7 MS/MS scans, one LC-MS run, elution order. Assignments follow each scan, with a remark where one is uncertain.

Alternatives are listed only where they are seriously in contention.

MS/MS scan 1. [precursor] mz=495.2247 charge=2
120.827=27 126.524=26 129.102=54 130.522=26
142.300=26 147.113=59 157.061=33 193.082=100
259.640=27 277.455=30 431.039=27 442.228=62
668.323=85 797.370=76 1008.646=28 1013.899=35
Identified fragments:
193.08,y2 +SS
442.23,b4
668.32,b6 +PE
797.37,b7 +E
Leading candidate: KPESPEESS - 90%

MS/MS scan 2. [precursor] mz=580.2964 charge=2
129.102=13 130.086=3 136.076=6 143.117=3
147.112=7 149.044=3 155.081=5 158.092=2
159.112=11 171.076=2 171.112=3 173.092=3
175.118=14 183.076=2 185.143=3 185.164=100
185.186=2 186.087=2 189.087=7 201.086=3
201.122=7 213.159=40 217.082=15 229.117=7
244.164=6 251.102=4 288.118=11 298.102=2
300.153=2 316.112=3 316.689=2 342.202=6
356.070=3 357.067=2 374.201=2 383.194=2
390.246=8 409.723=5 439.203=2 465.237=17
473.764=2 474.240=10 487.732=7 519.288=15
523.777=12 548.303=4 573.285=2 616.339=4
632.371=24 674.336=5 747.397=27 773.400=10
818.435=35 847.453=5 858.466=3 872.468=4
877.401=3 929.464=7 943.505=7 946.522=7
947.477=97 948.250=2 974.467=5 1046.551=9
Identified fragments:
147.11,y1 +K
244.16,y2 +P
573.29,y5 +EEA
674.34,y6 +T
773.40,y7 +V
872.47,y8 +V
943.51,y9 +A
217.08,b2 +SE
288.12,b3 +A
129.10,y1-H2O
130.09,y1-NH3
189.09,a2
Leading candidate: SEAVVTEEAPK - 90%

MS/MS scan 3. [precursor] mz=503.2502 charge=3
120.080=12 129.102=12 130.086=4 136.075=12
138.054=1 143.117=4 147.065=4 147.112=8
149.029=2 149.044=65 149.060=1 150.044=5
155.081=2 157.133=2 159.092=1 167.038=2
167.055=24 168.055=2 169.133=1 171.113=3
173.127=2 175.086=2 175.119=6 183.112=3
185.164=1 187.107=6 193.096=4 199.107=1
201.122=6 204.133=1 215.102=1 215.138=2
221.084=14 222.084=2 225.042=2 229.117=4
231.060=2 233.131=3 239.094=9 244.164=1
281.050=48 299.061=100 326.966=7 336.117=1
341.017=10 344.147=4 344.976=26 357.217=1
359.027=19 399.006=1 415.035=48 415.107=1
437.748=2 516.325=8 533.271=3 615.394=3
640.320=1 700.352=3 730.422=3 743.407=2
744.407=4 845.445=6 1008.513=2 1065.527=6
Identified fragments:
147.11,y1 +K
516.33,y5
615.39,y6 +V
730.42,y7 +D
845.45,y8 +D
1008.51,y9 +Y
1065.53,y10 +G
533.27,y10++
640.32,y12++ +DV
229.12,b2 +LD
344.15,b3 +D
129.10,y1-H2O
130.09,y1-NH3
201.12,a2
136.08,immonium Y
Leading candidate: LDDVGYDDVGGVRK - 90%

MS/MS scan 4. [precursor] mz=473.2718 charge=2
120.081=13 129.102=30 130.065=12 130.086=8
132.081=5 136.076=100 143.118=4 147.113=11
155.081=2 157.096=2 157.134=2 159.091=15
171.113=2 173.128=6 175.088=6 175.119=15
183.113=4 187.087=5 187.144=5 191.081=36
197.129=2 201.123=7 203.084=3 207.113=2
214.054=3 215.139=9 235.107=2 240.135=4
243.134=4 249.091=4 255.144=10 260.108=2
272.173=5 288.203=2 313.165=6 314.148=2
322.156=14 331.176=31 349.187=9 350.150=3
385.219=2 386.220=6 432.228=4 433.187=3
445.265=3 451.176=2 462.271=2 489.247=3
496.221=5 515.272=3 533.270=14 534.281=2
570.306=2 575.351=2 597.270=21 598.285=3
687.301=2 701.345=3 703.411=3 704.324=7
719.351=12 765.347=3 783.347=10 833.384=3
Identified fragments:
175.12,y1 +R
288.20,y2 +L
462.27,y4 +SS
703.41,y6 +LQ
243.13,b2 +EL
215.14,a2
Leading candidate: ELLQSSLR - 40% or LEQLSISR - 15% or something unlisted - 45%

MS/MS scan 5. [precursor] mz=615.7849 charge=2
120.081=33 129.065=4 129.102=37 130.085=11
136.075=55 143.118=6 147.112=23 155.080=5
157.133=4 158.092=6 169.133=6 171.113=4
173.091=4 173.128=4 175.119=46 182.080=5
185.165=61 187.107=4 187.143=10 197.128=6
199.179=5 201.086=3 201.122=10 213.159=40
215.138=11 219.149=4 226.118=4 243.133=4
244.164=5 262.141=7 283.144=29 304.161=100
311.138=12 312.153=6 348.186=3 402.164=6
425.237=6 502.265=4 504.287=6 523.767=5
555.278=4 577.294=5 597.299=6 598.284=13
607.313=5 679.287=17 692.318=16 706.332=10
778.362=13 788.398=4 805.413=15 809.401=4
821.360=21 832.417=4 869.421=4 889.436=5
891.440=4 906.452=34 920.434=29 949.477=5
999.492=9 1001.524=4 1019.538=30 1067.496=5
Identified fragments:
175.12,y1 +R
706.33,y6
821.36,y7 +D
920.43,y8 +V
1067.50,y9 +F
311.14,b2 +YF
158.09,y1-NH3
283.14,a2
120.08,immonium F
136.08,immonium Y
Leading candidate: YFVDSDEISR - 99%
Probable second peptide in the scan: IVITIDNQTSK (2+), giving y1 147.11, b2 213.16, y5 577.29, y6 692.32, y8 906.45, y9 1019.54

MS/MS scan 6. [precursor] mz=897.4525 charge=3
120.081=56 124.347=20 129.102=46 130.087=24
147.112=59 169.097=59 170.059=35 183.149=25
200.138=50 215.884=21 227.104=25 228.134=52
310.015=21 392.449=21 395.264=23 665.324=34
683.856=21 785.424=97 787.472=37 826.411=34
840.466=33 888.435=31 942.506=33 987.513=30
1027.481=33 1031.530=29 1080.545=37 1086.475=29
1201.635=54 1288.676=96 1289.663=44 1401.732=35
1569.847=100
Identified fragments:
147.11,y1 +K
787.47,y7
1031.53,y9 +ED
1201.64,y11 +GL
1288.68,y12 +S
1401.73,y13 +L
1569.85,y15 +PA
785.42,y15++
942.51,y19++
1080.55,y21++ +M(ox)E
228.13,b2 +NL
129.10,y1-H2O
130.09,y1-NH3
200.14,a2
169.10,internal PA
395.26,internal IPAL
Leading candidate: NLM(ox)GVM(ox)EGGSIPALSGLEDALKAEQK - 90%

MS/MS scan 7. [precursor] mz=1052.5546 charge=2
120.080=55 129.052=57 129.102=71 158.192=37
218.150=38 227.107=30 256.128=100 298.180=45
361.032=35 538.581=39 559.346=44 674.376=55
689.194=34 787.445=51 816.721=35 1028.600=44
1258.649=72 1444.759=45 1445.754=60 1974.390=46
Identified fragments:
218.15,y2 +AK
559.35,y5 +DLI
674.38,y6 +D
787.45,y7 +I
1028.60,y10 +AAV
1258.65,y12 +DD
1444.76,y14 +SV
129.10,y1-H2O
256.13,b3-H2O
1445.75,y14 13C
Leading candidate: ATTLTTASVDDAAVIDDLIAK - 90%

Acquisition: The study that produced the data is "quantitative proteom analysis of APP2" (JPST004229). Biological source: Arabidopsis thaliana. Digestion was done with trypsin. Peptides were fragmented with HCD and the spectra were recorded on Orbitrap Exploris 480.